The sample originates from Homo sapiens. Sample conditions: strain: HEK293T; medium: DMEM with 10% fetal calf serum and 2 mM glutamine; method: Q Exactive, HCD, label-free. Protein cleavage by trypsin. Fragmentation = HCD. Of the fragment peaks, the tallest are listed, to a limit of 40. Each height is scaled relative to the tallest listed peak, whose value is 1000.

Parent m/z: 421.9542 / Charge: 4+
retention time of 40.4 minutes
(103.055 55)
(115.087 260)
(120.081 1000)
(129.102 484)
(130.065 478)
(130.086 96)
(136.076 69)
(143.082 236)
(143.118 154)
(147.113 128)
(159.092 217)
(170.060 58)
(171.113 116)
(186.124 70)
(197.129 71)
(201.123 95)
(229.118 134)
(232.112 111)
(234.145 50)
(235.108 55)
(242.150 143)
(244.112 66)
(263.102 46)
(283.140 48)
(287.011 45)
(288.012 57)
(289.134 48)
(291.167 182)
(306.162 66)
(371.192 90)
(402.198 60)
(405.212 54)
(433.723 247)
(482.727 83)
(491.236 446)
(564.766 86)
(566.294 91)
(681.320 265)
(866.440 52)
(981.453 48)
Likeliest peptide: AAVEWFDGKDFQGSK (99%)
Calculated monoisotopic mass: 1683.7893 Da; Precursor error: -0.9 ppm; Cleavages seen: 12 of 14; Protein's organism: Homo sapiens; Precursor neutral mass: 1683.788 Da; Residues the ladder does not order: F11-Q12
Peak labels: 120.08 is imm(F), 129.10 is y1-H2O, 491.24 is y9++, 681.32 is y6, 115.09 is a2, 433.72 is y8++, 143.08 is b2, 159.09 is imm(W), 291.17 is y3, 143.12 is int. AV-CO, 242.15 is b3, 229.12 is int. VE, 147.11 is y1, 171.11 is int. AV, 130.09 is y1-NH3, 201.12 is int. VE-CO, 566.29 is y5, 371.19 is b4, 564.77 is y10++, 482.73 is y9-NH3++, 186.12 is int. GK, 402.20 is y4-NH3, 235.11 is int. FD-CO, 405.21 is y7++, 866.44 is y8, 234.15 is y2, 263.10 is int. FD